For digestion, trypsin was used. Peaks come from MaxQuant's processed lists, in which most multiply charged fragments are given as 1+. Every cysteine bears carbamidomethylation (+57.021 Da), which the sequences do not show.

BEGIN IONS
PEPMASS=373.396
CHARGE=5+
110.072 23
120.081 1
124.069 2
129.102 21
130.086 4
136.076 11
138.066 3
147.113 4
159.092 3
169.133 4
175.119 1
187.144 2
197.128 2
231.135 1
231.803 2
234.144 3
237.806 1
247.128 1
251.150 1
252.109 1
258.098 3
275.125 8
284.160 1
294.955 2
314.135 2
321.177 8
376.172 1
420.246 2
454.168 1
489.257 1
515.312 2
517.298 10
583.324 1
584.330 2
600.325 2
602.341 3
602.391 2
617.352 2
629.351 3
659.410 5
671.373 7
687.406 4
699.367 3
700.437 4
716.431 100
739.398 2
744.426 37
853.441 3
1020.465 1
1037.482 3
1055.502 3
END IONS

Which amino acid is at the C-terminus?
That is lysine (K).

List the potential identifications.
HHTLIHNSDYKPVSSK (99%)

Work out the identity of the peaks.
110.072 = imm(H), 129.102 = y1-18, 130.086 = y1-17, 136.076 = imm(Y), 138.066 = b2^2+, 147.113 = y1, 234.144 = y2, 247.128 = a2, 275.125 = b2, 284.160 = internal PVS, 321.177 = y3, 376.172 = b3, 420.246 = y4, 454.168 = internal HNSD, 489.257 = b4, 517.298 = y5, 584.330 = b5-18, 602.341 = b5, 739.398 = b6, 853.441 = b7, 1037.482 = b9-18, 1055.502 = b9

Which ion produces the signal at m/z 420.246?
m/z 420.246 represents y4, namely the last 4 residues (VSSK), charge 1+.

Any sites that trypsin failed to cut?
No site was missed.

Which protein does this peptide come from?
Uncharacterized protein LOC126911229 (LOC126911229, A0A9R0DSX5, Spodoptera frugiperda), residues 389 to 404 (shared; other genes: 2).

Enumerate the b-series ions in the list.
b2, b3, b4, b5, b6, b7 and b9.